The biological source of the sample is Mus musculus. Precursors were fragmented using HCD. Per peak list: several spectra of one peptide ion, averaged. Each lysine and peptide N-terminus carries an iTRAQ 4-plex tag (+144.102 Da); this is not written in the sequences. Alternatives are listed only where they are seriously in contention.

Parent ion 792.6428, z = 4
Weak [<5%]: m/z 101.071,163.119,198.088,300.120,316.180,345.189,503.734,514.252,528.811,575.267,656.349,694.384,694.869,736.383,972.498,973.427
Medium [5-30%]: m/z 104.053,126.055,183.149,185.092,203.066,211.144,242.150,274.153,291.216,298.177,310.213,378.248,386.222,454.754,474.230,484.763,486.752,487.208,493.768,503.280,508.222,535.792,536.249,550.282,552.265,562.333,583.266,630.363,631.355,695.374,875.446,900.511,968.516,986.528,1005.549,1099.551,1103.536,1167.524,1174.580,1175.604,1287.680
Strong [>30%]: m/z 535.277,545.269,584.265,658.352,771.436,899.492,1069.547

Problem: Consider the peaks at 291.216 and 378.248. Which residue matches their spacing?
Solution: A residue mass of 87.032, that of serine (S), matches the observed gap of 87.032.

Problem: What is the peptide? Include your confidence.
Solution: EAEALLQSMGLTTDSPIVPPPM(ox)S(ph)PSSK (99%)

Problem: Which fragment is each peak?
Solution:
ion	m/z
imm(Q)	101.071
imm(M)	104.053
int PI-28	183.149
int SP	185.092
int DS	203.066
int PI	211.144
int LQ	242.150
b1	274.153
y1	291.216
int SPI	298.177
int DSP	300.120
int PIV	310.213
y5-98^2	316.180
b2	345.189
y2	378.248
b3	474.230
y8-98^2	486.752
y7^2	487.208
y9-98^2	535.277
b4	545.269
y9-64^2	552.265
y4	562.333
y9-18^2	575.267
y9^2	584.265
a5	630.363
y5-98	631.355
b5	658.352
b6	771.436
y7-98	875.446
b7	899.492
b8-18	968.516
y8-98	972.498
y7	973.427
b8	986.528
y9-98	1069.547
b9-18	1099.551
y9-64	1103.536
y9	1167.524
b10	1174.580
b11	1287.680

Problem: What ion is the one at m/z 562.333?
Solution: The peak at m/z 562.333 comes from y4, that is, the last 4 residues (PSSK), charge 1+.

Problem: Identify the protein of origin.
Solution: Cytoplasmic dynein 1 intermediate chain 2 (Dync1i2, O88487), residues 59 to 85.

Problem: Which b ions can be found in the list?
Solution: b1, b2, b3, b4, b5, b6, b7, b8, b10 and b11.

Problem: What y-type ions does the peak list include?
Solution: y1, y2, y4, y7 and y9.